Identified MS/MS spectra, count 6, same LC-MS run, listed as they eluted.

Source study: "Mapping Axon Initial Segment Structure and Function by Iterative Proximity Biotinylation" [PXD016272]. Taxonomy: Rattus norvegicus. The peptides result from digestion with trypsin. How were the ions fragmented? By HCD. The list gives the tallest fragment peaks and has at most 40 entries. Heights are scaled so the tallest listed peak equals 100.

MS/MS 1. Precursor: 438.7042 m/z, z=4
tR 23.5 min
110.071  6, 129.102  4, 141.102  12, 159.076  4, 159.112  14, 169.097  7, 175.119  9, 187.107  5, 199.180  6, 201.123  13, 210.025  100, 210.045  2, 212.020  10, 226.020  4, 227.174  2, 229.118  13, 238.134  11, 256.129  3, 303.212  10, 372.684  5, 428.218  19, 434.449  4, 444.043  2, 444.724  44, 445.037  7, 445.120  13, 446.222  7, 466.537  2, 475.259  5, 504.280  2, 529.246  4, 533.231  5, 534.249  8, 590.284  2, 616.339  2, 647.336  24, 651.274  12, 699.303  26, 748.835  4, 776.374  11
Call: PASVSENHDAGPDGDKR
Match confidence: 99%
Share of listed intensity explained: 27%
Bonds covered: 10 of 16
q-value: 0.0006
Protein match: Band 4.1-like protein 1 (Epb41l1, Q9WTP0)
Location: 439-455
Fragment matches:
- imm H, 110.071
- a2, 141.102
- b2, 169.097
- y1, 175.119
- y4 2+, 238.134
- b3, 256.129
- y2, 303.212
- y7 2+, 372.684
- p-NH3 4+, 434.449
- y13 3+, 466.537
- y4, 475.259
- b11 2+, 533.231
- y10 2+, 534.249
- y5, 590.284
- y13 2+, 699.303
- y14 2+, 748.835

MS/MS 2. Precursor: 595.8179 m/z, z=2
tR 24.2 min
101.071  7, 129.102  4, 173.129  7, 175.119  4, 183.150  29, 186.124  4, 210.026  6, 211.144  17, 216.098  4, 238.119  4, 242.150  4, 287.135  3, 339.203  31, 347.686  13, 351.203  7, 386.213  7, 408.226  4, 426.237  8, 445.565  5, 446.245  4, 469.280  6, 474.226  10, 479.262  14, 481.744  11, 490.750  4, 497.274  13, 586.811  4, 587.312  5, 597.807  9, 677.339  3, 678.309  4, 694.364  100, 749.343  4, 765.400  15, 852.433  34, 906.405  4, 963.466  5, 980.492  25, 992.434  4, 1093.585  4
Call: PLQSAPPNPNR
Match confidence: 99%
Share of listed intensity explained: 82%
Bonds covered: 7 of 10
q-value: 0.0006
Protein match: Neurofascin (Nfasc, P97685)
Location: 376-386
Cleavage: one end was not made by the enzyme
Fragment matches:
- imm Q, 101.071
- y1, 175.119
- a2, 183.150
- b2, 211.144
- internal QS, 216.098
- internal LQ, 242.150
- internal QSA, 287.135
- b3, 339.203
- y6 2+, 347.686
- y3, 386.213
- b4-H2O, 408.226
- b4, 426.237
- a5, 469.280
- b5-H2O, 479.262
- y9-H2O 2+, 481.744
- y9 2+, 490.750
- b5, 497.274
- p-H2O 2+, 586.811
- y6-NH3, 677.339
- y6, 694.364
- y7, 765.400
- y8, 852.433
- y9-NH3, 963.466
- y9, 980.492
- y10, 1093.585

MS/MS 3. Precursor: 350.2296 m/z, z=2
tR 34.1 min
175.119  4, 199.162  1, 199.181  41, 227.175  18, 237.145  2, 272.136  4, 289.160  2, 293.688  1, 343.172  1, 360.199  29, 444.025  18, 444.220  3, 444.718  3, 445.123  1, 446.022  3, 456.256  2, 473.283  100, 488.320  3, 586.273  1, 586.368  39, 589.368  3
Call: LLAGAVR
Match confidence: 85%
Share of listed intensity explained: 74%
Bonds covered: 3 of 6
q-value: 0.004
Cleavage: one end was not made by the enzyme
Fragment matches:
- y1, 175.119
- a2, 199.181
- b2, 227.175
- y5 2+, 237.145
- y6 2+, 293.688
- y5-NH3, 456.256
- y5, 473.283
- y6, 586.368

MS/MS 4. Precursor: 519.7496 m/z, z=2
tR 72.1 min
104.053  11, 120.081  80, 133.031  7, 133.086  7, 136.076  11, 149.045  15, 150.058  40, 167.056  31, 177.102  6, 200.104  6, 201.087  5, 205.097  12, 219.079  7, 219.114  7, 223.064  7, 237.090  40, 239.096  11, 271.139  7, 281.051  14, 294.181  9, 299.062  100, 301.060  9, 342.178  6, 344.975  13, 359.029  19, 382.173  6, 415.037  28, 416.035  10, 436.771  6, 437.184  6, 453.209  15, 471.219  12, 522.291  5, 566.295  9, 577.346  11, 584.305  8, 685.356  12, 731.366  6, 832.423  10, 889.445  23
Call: EAAQAIFASM
Match confidence: 99%
Share of listed intensity explained: 45%
Bonds covered: 6 of 9
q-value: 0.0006
Protein match: Vang-like protein 2 (Vangl2, P84889)
Location: 389-398
Cleavage: one end was not made by the enzyme
Fragment matches:
- imm M, 104.053
- imm F, 120.081
- y1, 150.058
- internal AQ, 200.104
- b2, 201.087
- y2-H2O, 219.079
- internal FA, 219.114
- y2, 237.090
- internal AAQ, 271.139
- internal AAQA, 342.178
- b4-H2O, 382.173
- y4-H2O, 437.184
- b5-H2O, 453.209
- b5, 471.219
- b6-H2O, 566.295
- b6, 584.305
- b7, 731.366
- b9, 889.445

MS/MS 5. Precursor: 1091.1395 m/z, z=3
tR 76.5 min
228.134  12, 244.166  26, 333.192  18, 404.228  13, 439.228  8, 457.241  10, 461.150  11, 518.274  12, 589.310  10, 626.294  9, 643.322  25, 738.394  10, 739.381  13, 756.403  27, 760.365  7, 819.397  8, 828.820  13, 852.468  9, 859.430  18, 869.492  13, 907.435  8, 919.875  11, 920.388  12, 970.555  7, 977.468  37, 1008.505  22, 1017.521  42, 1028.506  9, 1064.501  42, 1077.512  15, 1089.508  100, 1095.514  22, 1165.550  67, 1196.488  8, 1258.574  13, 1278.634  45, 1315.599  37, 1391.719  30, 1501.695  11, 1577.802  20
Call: ESESSDHPPMVSEEDISVGYSTFQDC[+57.0215]IPK as its M+1 isotope
Match confidence: 90%
Share of listed intensity explained: 22%
Bonds covered: 9 of 28
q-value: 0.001
Fragment matches:
- y2, 244.166
- internal SEED, 461.150
- y6, 760.365
- b15 2+, 828.820
- y7, 907.435
- b17-H2O 2+, 919.875
- y9-H2O, 1077.512
- y9, 1095.514
- b11, 1196.488
- y10, 1258.574
- y11, 1315.599
- y13, 1501.695

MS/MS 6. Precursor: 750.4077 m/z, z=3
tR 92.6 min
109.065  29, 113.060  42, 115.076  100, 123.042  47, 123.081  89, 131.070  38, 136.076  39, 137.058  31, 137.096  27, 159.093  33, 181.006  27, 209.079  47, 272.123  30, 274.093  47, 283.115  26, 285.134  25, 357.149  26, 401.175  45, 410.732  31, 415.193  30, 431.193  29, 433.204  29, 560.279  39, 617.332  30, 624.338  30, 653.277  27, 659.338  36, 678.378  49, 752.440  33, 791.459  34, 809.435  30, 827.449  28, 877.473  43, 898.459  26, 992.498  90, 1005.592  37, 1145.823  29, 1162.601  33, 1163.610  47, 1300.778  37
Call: STTELTVILQGLDGPVFTQTK as its M+1 isotope
Match confidence: 90%
Share of listed intensity explained: 21%
Bonds covered: 5 of 20
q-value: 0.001
Protein match: FAT atypical cadherin 4 (Fat4, D3ZEH1)
Location: 1613-1633
Fragment matches:
- b3-H2O, 272.123
- y7 2+, 410.732
- y5, 624.338
- b8-H2O, 827.449
- y8, 877.473
- y9, 992.498
- y11, 1162.601
- y11 isotope, 1163.610